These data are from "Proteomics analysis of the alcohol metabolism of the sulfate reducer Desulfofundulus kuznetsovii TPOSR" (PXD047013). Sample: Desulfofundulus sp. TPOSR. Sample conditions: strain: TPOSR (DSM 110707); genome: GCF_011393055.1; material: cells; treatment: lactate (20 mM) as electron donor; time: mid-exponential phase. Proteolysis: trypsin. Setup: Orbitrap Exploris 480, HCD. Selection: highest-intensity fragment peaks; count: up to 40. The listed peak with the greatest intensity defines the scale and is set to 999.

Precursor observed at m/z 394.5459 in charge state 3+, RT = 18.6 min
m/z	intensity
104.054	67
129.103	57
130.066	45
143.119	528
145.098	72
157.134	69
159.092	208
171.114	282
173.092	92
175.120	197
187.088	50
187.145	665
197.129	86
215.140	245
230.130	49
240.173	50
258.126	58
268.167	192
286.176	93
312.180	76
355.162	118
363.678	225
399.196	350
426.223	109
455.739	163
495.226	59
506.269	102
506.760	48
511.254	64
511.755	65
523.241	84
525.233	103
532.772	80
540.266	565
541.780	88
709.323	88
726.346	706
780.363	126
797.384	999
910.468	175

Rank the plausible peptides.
{"VATLAWNNHR": "99%"}

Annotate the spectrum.
143.119 a2
145.098 int. AT-CO
159.092 imm. W
171.114 b2
173.092 int. AT
175.120 y1
187.145 int. TL-CO
197.129 int. TL-H2O
215.140 int. TL
230.130 int. AW-CO
258.126 int. AW
268.167 int. ATL-H2O
286.176 int. ATL
312.180 y2
355.162 y5-NH3(2+)
363.678 y5(2+)
399.196 y6(2+)
426.223 y3
455.739 y7(2+)
523.241 y4-NH3
532.772 y9-H2O(2+)
540.266 y4
541.780 y9(2+)
709.323 y5-NH3
726.346 y5
780.363 y6-NH3
797.384 y6
910.468 y7

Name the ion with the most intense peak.
You are looking at y6 at m/z 797.384, which corresponds to the last 6 residues (AWNNHR), charge 1+.

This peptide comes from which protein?
Long-chain-fatty-acid--CoA ligase (GFC01_02135, A0A6N7IP42, Desulfofundulus thermobenzoicus), residues 62 to 71.

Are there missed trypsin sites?
None were missed.